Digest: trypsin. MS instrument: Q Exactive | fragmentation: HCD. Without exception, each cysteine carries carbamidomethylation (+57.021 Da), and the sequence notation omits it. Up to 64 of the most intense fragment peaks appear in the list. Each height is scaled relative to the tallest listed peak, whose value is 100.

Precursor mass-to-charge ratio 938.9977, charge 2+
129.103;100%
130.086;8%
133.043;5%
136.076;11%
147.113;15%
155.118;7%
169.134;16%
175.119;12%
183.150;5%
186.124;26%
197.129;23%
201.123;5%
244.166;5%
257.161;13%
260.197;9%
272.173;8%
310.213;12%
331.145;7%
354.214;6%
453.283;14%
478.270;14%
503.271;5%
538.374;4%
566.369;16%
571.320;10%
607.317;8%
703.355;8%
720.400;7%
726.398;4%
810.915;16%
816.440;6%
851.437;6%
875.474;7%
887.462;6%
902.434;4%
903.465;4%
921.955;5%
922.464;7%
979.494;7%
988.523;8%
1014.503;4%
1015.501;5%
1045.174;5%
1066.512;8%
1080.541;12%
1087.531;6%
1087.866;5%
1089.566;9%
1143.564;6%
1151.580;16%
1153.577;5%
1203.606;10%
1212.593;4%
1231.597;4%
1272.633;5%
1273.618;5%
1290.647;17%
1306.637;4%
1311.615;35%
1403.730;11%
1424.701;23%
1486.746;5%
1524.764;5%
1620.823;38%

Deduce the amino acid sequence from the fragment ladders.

Precursor record: m/z 938.9977 | charge 2+ | neutral mass 1875.981 Da.

y ions read from the C-terminal end; the starting point is water plus a proton (19.018):
y1 147.113: +128.095 = K
y2 260.197: +113.084 = L/I
y4 478.270: +218.073 = possibly A + M(+15.99), or M + S (order not shown)
y5 607.317: +129.047 = E
y6 720.400: +113.083 = L/I
y7 851.437: +131.037 = M
y8 979.494: +128.057 = Q
y9 1080.541: +101.047 = T
y10 1151.580: +71.039 = A
y11 1311.615: +160.035 = C(+57.02)
y12 1424.701: +113.086 = L/I
y14 1620.823: +196.122 = possibly P + V (order not shown)
Last y -> MH+ (whole peptide): 256.17 = possibly K + Q (order not shown)

b series, N-terminal residue first, counted from a proton (1.007):
b 257.161: +256.154 = possibly K + Q (order not shown)
b 354.214: +97.053 = P
b 453.283: +99.069 = V
b 566.369: +113.086 = L/I
b 726.398: +160.029 = C(+57.02)
b 1486.746: +760.348 = a stretch of undetermined residues
Last b ion to whole peptide (MH+, less water): 372.23 = a stretch of undetermined residues

Across the two ladders, b 1486.746 to the complement of y 478.270: 87.02 = S
Across the two ladders, b 1486.746 to the complement of y 260.197: 131.05 = M

Partial sequence: [gap 256.154]PVLCATQMLESMLK. L stands for leucine or isoleucine, which have the same mass.

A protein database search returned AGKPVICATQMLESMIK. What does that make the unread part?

AGK weighs 256.154, for the gap of 256.154.
Calculated mass 1875.962 Da; observed 1875.981 Da.

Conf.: very likely
Labelled peaks:
  147.113 y_1
  260.197 y_2
  478.270 y_4
  607.317 y_5
  720.400 y_6
  851.437 y_7
  979.494 y_8
  1080.541 y_9
  1151.580 y_10
  1311.615 y_11
  1424.701 y_12
  1620.823 y_14
  810.915 y_14++
  903.465 y_16++
  257.161 b_3
  354.214 b_4
  453.283 b_5
  566.369 b_6
  726.398 b_7
  1486.746 b_14
  129.103 y_1-H2O
  130.086 y_1-NH3
  538.374 a_6
  310.213 int(PVI)
  133.043 imm(C(cam))